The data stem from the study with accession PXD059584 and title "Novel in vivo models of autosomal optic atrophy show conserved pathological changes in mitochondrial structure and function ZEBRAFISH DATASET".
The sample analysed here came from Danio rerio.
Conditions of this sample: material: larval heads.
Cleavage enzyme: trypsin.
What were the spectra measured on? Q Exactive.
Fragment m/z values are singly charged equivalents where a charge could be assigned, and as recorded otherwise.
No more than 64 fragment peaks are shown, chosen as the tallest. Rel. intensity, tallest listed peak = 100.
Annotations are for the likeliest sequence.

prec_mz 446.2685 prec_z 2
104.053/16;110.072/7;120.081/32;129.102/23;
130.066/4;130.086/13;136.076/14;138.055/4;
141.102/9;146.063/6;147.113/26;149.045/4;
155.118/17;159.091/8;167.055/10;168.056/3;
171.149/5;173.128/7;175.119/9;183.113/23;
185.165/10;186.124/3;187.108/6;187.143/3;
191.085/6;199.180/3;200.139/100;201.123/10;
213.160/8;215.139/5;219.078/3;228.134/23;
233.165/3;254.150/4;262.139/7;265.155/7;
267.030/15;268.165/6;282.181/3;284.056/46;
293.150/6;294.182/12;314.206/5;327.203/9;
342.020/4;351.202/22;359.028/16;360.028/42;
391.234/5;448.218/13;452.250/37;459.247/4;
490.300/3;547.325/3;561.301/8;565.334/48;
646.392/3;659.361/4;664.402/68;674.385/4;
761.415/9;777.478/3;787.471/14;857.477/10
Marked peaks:
120.081	immonium F
129.102	y1-H2O
130.086	y1-NH3
147.113	y1
185.165	int LV-CO
187.143	int LT-CO
200.139	a2
213.160	int LV
215.139	int LT
228.134	b2
294.182	y2
314.206	int VLT
327.203	b3
351.202	y3
452.250	y4
547.325	y5-H2O
565.334	y5
646.392	y6-H2O
664.402	y6
777.478	y7
Best match: NLVLTGFK (confident)
PTMs: none
Theoretical neutral mass: 890.5226 Da
Intensity explained: 53%
Cleavages seen: 7 of 7
From protein: SUMO-activating enzyme subunit 2 (uba2, Q7SXG4)
Residues: 36-43
Protein's organism: Danio rerio
Observed mass: 890.522 Da